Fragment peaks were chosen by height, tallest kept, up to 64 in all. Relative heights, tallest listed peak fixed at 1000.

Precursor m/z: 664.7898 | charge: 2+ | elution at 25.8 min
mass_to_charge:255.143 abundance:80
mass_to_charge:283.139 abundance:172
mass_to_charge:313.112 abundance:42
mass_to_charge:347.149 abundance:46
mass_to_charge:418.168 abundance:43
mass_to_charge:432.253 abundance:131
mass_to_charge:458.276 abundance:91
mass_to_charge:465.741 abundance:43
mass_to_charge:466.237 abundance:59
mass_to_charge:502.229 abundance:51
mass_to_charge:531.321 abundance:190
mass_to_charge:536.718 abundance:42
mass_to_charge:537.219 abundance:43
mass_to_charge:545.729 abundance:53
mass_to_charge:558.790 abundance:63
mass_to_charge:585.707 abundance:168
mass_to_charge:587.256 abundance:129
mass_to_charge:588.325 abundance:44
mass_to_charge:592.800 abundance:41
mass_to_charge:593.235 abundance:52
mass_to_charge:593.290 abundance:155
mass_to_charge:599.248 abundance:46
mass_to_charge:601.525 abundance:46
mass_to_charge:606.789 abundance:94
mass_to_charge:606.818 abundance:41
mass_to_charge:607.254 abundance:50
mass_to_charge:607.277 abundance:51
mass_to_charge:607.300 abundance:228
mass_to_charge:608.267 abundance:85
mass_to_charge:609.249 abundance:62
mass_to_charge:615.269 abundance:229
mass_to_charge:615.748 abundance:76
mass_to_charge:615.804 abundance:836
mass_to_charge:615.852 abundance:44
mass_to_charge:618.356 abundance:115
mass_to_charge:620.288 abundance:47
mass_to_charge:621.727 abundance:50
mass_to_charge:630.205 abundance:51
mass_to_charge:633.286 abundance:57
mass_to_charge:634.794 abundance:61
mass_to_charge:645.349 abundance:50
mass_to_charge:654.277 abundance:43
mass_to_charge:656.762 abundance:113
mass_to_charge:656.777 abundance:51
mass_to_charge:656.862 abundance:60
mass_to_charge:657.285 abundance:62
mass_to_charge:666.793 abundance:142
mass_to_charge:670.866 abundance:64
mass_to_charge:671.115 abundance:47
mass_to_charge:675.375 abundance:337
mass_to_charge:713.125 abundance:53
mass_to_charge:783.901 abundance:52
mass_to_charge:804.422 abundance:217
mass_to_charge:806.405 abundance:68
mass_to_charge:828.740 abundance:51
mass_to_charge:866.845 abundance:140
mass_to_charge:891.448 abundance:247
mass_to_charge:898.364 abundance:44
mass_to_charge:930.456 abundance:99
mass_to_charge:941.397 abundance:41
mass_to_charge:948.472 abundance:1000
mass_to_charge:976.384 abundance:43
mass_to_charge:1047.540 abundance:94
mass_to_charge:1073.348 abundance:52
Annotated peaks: 432.253 = y4 | 531.321 = y5 +V | 618.356 = y6 +S | 675.375 = y7 +G | 804.422 = y8 +E | 891.448 = y9 +S | 948.472 = y10 +G | 1047.540 = y11 +V | 930.456 = y10-H2O | 465.741 = y10-H2O²⁺ | 558.790 = y12-H3PO4²⁺ | 283.139 = b3-H3PO4 | 615.804 = precursor-H3PO4²⁺
Best hit: NS(+79.97)VGSEGSVGSIR
Reliability: 0.99
Modifications: phosphorylation on S2
Precursor mass error: -8.9 ppm
Matched intensity: 49%
Bonds covered: 8 of 12
Protein: Caskin-2 (CASKIN2, Q8WXE0)
Residues: 402-414
Precursor neutral mass: 1327.565 Da
Order not shown by the fragments: N1-S2, G10-R13

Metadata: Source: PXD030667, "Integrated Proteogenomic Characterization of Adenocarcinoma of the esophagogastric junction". The sample material stems from Homo sapiens. Protease used: trypsin. Data were collected on autoflex.